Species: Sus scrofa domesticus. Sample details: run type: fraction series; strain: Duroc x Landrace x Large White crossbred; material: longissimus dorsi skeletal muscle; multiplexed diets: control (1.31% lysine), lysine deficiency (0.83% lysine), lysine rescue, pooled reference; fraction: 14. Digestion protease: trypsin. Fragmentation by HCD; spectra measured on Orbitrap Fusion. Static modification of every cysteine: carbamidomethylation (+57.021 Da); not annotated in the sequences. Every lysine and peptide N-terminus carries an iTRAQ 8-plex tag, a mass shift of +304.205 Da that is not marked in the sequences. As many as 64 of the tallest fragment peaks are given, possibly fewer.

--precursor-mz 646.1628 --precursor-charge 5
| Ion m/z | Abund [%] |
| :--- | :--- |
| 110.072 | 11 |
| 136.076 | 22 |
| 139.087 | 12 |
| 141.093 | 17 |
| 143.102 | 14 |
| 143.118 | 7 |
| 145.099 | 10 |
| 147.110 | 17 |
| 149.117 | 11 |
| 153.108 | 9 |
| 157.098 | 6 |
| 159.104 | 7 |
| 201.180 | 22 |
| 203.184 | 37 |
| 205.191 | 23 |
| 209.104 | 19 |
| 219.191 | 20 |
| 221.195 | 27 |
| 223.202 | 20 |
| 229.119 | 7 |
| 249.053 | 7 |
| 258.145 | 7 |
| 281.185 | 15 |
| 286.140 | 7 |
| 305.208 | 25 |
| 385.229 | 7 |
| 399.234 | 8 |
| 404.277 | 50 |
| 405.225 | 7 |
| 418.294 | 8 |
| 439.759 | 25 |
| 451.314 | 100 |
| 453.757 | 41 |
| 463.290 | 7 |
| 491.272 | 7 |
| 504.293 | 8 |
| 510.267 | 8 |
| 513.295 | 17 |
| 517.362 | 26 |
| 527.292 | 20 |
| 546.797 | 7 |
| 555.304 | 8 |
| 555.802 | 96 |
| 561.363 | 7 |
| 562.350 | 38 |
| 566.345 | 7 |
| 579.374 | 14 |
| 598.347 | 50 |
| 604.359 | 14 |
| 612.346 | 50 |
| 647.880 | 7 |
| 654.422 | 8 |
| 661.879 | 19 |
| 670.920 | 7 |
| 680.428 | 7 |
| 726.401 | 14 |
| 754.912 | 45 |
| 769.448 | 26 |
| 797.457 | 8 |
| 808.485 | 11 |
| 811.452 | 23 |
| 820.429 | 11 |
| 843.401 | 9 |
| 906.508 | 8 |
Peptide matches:
- VIHDHFGIVEGLMTTVHAITATQK, almost certain
Calculated mass: 3225.7794 Da; Mass error: -0.5 ppm; Share of listed intensity explained: 54%; Order not shown by the fragments: M13-A21
Assignments: y1 451.314 | y2 579.374 | y3 680.428 | b1 404.277 | b2 517.362 | b3 654.422 | b4 769.448 | b4^2 385.229 | b5 906.508 | b5^2 453.757 | b6^2 527.292 | b7^2 555.802 | b8^2 612.346 | b9^2 661.879 | b10^2 726.401 | b11^2 754.912 | b12^2 811.452 | y2-H2O 561.363 | y2-NH3 562.350 | b7-H2O^2 546.797 | internal HA 209.104 | internal VE 229.119 | internal VEG 286.140 | immonium H 110.072